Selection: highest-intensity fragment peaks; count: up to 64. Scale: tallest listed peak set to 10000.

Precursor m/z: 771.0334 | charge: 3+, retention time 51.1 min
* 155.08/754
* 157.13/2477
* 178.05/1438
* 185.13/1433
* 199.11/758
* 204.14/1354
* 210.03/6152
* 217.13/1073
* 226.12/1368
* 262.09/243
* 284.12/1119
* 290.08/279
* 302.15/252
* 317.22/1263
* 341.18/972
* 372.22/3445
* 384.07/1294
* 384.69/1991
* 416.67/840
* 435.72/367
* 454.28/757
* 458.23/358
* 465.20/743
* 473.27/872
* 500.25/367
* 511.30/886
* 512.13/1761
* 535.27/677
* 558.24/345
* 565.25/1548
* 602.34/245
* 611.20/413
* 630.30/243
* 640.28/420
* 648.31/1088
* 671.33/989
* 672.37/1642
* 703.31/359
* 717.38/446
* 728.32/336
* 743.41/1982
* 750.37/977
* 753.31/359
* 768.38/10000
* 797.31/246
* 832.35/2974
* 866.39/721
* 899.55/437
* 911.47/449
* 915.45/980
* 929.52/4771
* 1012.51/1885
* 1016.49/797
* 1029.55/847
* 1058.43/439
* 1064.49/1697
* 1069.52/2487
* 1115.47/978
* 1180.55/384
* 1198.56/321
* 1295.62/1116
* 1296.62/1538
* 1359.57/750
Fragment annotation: a2 (157.13); b2 (185.13); y2 (204.14); APD internal (284.12); GPF internal (302.15); y3 (317.22); PDK internal (341.18); y7^2 (384.69); y4 (454.28); y8^2 (458.23); y5 (511.30); y10^2 (535.27); PC[+57.0215]GHL internal (565.25); y12^2 (648.31); y6 (671.33); PDKTTC[+57.0215] internal (703.31); y7 (768.38); y8 (915.45); y9 (1012.51); y10 (1069.52); y11-H2O (1180.55); y11 (1198.56); y12 (1295.62); y12 iso1 (1296.62)
Leading candidate: LAPDKTTC[+57.0215]EPEGPFPC[+57.0215]GHLGK
P(correct): 0.99
Monoisotopic mass: 2310.0773 Da
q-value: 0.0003
Source protein: Coagulation factor IX (f9b, A0A1S3RIB5)
Species: Salmo salar
Precursor neutral mass: 2310.078 Da

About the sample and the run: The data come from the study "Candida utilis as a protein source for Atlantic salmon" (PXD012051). The sample derives from Salmo salar. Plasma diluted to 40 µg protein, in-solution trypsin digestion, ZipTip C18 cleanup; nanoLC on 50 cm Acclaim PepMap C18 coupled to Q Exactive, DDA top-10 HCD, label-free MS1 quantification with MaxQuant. Sample details: material: blood plasma. Digestion protease: trypsin. Recorded on Q Exactive.